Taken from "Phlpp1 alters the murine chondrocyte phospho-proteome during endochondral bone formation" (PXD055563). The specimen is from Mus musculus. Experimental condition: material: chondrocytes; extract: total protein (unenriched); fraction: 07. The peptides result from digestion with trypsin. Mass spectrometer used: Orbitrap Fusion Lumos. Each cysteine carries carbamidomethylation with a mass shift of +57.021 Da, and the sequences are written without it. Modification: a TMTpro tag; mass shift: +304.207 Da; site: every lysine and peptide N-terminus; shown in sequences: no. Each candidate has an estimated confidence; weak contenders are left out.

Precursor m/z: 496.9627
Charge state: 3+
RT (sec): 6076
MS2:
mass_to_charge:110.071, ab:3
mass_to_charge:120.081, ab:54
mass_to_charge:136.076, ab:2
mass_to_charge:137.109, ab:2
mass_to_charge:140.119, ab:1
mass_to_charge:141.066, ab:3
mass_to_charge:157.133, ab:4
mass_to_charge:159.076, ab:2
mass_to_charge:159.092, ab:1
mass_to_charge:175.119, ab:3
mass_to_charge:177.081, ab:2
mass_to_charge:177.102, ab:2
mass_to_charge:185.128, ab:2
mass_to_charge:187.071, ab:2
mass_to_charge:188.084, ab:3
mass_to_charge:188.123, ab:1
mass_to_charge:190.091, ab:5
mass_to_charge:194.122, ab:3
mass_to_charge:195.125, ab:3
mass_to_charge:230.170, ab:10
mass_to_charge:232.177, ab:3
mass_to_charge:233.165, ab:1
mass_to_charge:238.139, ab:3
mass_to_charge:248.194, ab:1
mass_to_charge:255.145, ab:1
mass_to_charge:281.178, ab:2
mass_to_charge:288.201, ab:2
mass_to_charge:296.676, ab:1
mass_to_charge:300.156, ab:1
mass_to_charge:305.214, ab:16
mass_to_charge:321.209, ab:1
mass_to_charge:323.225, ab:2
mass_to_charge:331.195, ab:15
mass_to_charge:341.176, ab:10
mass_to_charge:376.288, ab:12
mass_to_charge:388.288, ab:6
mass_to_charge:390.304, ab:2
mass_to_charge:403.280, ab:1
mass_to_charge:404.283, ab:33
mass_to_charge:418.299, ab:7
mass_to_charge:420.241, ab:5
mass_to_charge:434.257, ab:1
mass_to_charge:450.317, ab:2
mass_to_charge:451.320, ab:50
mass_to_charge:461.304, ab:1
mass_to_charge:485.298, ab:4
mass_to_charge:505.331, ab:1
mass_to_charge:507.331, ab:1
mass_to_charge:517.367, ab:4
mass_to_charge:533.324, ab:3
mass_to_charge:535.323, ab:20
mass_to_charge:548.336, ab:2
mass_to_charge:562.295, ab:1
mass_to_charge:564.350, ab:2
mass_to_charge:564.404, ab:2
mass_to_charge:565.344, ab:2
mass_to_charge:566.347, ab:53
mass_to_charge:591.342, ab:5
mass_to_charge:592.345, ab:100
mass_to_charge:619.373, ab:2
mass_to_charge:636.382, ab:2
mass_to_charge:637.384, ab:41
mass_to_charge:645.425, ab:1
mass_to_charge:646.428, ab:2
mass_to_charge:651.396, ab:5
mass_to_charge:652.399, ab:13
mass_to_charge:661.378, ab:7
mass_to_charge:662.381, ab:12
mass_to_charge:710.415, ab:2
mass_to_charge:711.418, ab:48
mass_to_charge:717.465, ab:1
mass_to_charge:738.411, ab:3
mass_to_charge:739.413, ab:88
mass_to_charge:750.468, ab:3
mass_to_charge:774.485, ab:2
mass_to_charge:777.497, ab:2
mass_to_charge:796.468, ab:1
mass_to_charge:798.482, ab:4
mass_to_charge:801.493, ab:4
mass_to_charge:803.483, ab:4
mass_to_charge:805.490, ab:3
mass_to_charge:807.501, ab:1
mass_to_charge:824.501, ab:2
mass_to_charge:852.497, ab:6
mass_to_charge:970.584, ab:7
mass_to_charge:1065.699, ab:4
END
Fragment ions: 120.081 is Imm-F, 157.133 is int(LA-CO), 159.076 is int(AD-CO), 185.128 is int(LA), 187.071 is int(AD), 300.156 is int(LAD), 305.214 is cleaved tag, 376.288 is a1, 404.283 is b1, 451.320 is y1, 507.331 is a2, 535.323 is b2, 548.336 is y2-H2O, 564.350 is a3, 566.347 is y2, 592.345 is b3, 619.373 is y3-H2O, 637.384 is y3, 711.418 is a4, 739.413 is b4, 750.468 is y4, 824.501 is a5, 852.497 is b5
Likeliest peptide: VMGFLADK - almost certain
Formula: C56[13C]14H115N11[15N]4O17S
Theoretical neutral mass: 1487.8667 Da
Share of listed intensity explained: 71%
Bonds covered: 7 of 7
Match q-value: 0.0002
Species: Mus musculus
Measured neutral mass: 1487.866 Da